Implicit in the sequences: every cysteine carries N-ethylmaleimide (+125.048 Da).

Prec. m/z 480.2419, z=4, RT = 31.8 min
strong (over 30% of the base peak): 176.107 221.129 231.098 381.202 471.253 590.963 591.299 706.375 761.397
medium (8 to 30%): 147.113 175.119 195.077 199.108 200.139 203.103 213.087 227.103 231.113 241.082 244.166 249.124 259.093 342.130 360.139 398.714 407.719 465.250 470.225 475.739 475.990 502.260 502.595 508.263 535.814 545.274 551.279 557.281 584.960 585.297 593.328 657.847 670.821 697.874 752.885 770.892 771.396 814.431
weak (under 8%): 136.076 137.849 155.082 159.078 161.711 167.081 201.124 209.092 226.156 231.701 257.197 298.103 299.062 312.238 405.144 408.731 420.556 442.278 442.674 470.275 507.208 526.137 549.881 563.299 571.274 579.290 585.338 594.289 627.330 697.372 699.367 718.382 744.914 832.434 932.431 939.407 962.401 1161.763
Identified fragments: 147.113 = y_1, 221.129 = a_2, 226.156 = y_2-H2O, 231.113 = b_2-H2O, 244.166 = y_2, 249.124 = b_2, 342.130 = int(PED), 360.139 = int(TEE), 398.714 = y_7-H2O^2, 407.719 = y_7^2, 470.225 = int(PEDK), 471.253 = y_12^3, 475.739 = prec-H2O^4, 475.990 = prec-NH3^4, 507.208 = b_4, 535.814 = y_9^2, 557.281 = y_14^3, 571.274 = int(PSEEK), 590.963 = y_15^3, 591.299 = y_15^3 13C, 593.328 = y_10^2, 657.847 = y_11^2, 697.372 = y_12-H2O^2, 697.874 = y_12-H2O^2 13C, 699.367 = y_6-H2O, 706.375 = y_12^2, 770.892 = y_13^2, 771.396 = y_13^2 13C, 814.431 = y_7
Putative IDs:
- FTEEPEDKKPSEEKPK 0.99
Theoretical neutral mass: 1916.9367 Da
Share of listed intensity explained: 47%
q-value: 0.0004
From protein: Muscle-specific protein 300 kDa, isoform G (Msp300, M9MRJ4)
Residues: 5763-5778
Organism: Drosophila melanogaster
Order not shown by the fragments: P10-K14

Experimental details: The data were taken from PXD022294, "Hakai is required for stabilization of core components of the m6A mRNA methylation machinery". In terms of species, the sample is from Drosophila melanogaster. Experimental condition: strain: S2R+; material: cells; genotype: control knockdown (lacZ dsRNA). The sample was digested using trypsin. Spectra from Q Exactive Plus, fragmentation method HCD.